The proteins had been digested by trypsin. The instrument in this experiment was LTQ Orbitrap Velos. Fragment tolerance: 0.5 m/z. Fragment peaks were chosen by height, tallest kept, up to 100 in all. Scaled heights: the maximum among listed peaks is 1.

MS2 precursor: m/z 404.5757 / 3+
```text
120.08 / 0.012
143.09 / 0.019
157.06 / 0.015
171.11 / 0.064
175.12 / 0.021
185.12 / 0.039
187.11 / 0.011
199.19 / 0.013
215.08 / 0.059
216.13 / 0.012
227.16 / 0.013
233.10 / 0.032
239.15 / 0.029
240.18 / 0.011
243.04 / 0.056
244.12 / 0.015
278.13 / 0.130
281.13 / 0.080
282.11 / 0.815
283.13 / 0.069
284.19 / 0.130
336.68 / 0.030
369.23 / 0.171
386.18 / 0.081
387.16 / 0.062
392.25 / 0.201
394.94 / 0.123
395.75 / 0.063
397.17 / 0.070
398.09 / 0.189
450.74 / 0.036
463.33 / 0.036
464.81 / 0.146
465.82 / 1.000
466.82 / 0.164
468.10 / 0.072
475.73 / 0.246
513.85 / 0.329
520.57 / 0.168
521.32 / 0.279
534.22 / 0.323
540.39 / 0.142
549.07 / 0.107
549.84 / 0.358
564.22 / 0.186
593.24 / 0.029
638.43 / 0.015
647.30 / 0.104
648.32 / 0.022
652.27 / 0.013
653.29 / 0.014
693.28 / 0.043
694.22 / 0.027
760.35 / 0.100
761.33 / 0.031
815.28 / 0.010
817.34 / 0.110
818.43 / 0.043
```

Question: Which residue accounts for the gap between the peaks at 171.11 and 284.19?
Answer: Taking the difference yields 113.08, in agreement with leucine or isoleucine (L/I), residue mass 113.08.

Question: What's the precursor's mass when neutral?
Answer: The value is 1210.705 Da, the product of (m/z − 1.00728) and 3.

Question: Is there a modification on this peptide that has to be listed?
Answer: Yes, report a heavy SILAC label on R11.

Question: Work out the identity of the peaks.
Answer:
  171.11 b2
  185.12 y1
  282.11 y2
  284.19 b3
  369.23 a4
  464.81 y8(2+)
  465.82 b9(2+)
  468.10 y4
  513.85 b10(2+)
  521.32 y9(2+)
  549.84 y10(2+)

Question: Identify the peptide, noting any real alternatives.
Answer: LGLIPIHADPR[Label:13C(6)15N(4)]
How sure: very strong

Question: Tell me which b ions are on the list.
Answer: b2, b3, b9 and b10.

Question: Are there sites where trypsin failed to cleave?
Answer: No missed cleavages.

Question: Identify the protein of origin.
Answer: DNA-directed RNA polymerases I and III subunit RPAC1 (POLR1C, O15160), residues 110 to 120.

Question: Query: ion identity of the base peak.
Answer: What appears at m/z 465.82 is b9(2+), namely the first 9 residues (LGLIPIHAD), charge 2+.